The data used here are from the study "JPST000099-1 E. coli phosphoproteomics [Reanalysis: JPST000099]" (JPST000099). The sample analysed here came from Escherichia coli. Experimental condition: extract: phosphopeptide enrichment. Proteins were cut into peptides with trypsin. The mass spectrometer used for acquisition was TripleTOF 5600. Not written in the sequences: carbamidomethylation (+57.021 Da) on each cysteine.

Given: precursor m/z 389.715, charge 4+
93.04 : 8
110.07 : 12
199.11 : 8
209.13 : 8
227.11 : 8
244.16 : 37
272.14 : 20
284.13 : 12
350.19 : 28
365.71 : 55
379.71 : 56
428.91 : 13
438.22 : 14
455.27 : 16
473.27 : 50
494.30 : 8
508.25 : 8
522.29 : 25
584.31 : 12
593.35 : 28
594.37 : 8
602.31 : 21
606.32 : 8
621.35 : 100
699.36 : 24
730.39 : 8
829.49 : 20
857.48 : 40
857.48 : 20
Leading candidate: RDIHVHVPEGATPK (prob. 99%)
Modified residues: none
Elemental formula: C68H110N22O20
Intensity explained: 71%
Protein: Lon protease (lon, P0A9M0)
Protein positions: 662-675
Species: Escherichia coli
Annotation: 244.16 y2 | 473.27 y5 | 602.31 y6 | 699.36 y7 | 350.19 y7^2+ | 428.91 y12^3+ | 272.14 b2 | 621.35 b5 | 379.71 b6^2+ | 857.48 b7 | 606.32 b11^2+ | 438.22 b12^3+ | 455.27 y5-H2O | 584.31 y6-H2O | 199.11 int(TP) | 227.11 int(PE) | 284.13 int(PEG) | 110.07 immonium H